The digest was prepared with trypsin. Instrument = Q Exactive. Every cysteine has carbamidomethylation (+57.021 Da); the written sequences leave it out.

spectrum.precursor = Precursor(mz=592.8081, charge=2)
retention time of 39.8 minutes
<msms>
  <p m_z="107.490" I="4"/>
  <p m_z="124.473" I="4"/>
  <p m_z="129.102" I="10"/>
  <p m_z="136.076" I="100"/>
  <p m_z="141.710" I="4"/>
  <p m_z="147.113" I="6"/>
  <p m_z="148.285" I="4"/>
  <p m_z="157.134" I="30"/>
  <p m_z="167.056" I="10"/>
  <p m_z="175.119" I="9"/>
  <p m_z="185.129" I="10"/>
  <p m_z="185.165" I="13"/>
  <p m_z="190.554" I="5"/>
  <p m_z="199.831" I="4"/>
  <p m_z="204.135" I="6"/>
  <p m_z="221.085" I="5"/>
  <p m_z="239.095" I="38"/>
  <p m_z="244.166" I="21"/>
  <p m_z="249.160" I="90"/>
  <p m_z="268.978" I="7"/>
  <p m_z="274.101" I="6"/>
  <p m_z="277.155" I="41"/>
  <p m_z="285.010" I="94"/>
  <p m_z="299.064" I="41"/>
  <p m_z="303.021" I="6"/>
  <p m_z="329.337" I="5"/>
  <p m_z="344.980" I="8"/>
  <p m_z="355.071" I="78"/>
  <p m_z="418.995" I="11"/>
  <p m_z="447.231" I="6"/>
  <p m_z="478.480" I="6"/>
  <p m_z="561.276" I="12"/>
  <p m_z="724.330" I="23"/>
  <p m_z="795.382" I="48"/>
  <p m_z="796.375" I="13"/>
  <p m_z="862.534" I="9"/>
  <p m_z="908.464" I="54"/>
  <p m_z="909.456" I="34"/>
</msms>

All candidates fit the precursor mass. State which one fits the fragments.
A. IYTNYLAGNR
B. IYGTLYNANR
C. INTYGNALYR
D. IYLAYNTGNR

The answer is D.

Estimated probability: 0.99
Peak identities: 136.076 imm. Y, 249.160 a2, 908.464 y8, 795.382 y7, 277.155 b2, 157.134 internal LA-CO, 724.330 y6, 561.276 y5, 185.129 internal LA, 175.119 y1, 447.231 y4